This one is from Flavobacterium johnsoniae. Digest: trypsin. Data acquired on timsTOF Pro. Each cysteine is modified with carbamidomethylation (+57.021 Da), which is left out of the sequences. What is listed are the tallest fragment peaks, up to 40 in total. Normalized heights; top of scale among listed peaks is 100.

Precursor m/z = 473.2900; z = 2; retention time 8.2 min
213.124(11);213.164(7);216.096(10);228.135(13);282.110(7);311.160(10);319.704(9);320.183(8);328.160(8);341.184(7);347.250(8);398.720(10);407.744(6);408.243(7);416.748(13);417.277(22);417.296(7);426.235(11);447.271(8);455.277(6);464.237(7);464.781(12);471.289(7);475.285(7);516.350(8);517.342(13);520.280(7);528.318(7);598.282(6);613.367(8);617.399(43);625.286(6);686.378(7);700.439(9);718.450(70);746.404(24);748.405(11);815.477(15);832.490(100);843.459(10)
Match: INTTVAKAK
Match probability: 99%
Formula: C41H76N12O13
Calculated mass: 944.5655 Da
Mass error: -0.0 ppm
Protein match: Large ribosomal subunit protein bL17 (rplQ, A5FN14)
Protein positions: 34-42
Precursor neutral mass: 944.565 Da
Assignments: 216.096: internal NT | 228.135: b2 | 407.744: y8-H2O²⁺ | 408.243: y8-H2O²⁺ M+1 | 416.748: y8²⁺ | 417.277: y4 | 464.781: p-NH3²⁺ | 516.350: y5 | 617.399: y6 | 700.439: y7-H2O | 718.450: y7 | 832.490: y8